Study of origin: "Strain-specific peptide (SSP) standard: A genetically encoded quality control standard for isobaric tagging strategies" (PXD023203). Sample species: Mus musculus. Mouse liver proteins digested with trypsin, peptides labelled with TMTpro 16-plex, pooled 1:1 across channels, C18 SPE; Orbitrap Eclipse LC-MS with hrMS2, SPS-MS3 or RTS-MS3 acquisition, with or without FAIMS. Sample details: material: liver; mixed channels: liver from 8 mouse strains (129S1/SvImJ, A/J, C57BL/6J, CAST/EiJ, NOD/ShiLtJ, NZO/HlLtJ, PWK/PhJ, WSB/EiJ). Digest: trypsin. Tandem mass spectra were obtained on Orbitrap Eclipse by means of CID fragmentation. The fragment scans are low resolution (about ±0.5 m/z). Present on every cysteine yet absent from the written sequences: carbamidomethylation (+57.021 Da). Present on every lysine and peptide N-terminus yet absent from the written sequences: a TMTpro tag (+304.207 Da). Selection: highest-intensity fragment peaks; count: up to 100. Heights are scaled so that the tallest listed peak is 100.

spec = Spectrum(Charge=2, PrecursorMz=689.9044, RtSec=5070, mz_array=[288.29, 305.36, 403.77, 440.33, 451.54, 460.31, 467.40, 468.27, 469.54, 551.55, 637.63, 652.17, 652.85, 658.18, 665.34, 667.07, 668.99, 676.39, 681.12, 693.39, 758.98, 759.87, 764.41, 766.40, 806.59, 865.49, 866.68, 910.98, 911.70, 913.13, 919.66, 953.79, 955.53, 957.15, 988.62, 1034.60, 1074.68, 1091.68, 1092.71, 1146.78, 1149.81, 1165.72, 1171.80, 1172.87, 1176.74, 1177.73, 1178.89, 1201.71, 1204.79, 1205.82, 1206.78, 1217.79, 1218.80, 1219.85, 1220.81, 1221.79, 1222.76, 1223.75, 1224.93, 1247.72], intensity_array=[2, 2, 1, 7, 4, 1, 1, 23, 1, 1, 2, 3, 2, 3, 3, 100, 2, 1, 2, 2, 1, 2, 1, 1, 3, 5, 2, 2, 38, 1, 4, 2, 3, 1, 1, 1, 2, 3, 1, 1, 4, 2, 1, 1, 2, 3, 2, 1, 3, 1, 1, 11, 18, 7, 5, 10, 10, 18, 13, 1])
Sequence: YPQLLS[+27.9949]GIR
Probability correct: 0.90
Theoretical neutral mass: 1377.7941 Da; Precursor neutral mass: 1377.794 Da
Interpreted peaks: {"440.33": "a1", "468.27": "b1", "665.34": "a3", "806.59": "b4", "911.70": "y8", "919.66": "b5", "1091.68": "b7", "1092.71": "b7 iso1", "1204.79": "b8", "1205.82": "b8 iso1"}